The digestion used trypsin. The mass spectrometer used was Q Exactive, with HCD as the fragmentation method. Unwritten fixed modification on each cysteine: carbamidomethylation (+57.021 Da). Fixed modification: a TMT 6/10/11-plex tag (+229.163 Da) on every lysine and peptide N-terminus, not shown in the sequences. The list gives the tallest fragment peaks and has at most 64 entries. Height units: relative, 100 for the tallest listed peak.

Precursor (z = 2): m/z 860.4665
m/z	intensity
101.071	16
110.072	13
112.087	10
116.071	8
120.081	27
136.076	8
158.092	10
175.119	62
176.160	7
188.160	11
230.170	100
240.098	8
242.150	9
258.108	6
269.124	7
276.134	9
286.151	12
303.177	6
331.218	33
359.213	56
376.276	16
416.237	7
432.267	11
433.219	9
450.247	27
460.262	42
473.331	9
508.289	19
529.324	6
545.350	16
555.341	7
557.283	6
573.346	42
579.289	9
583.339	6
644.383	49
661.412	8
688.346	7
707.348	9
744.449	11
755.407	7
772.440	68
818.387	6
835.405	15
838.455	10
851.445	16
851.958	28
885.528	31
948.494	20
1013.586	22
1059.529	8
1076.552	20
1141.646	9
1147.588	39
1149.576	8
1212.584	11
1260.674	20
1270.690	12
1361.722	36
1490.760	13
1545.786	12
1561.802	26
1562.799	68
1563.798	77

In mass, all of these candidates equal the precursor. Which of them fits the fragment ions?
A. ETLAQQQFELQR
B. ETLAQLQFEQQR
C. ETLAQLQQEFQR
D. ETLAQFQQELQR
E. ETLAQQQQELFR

C (ETLAQLQQEFQR).

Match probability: 0.99
Ions assigned: 101.071 = Imm-Q, 112.087 = Imm-R-17, 120.081 = Imm-F, 158.092 = y1-17, 175.119 = y1, 230.170 = cleaved tag, 240.098 = internal QE-18, 242.150 = internal QL, 258.108 = internal QE, 276.134 = internal FQ, 286.151 = y2-17, 303.177 = y2, 331.218 = a1, 359.213 = b1, 432.267 = a2, 433.219 = y3-17, 450.247 = y3, 460.262 = b2, 545.350 = a3, 573.346 = b3, 579.289 = y4, 644.383 = b4, 707.348 = y5, 744.449 = a5, 772.440 = b5, 818.387 = y6-17, 835.405 = y6, 851.958 = precursor-17^2, 885.528 = b6, 948.494 = y7, 1013.586 = b7, 1059.529 = y8-17, 1076.552 = y8, 1141.646 = b8, 1147.588 = y9, 1260.674 = y10, 1270.690 = b9, 1361.722 = y11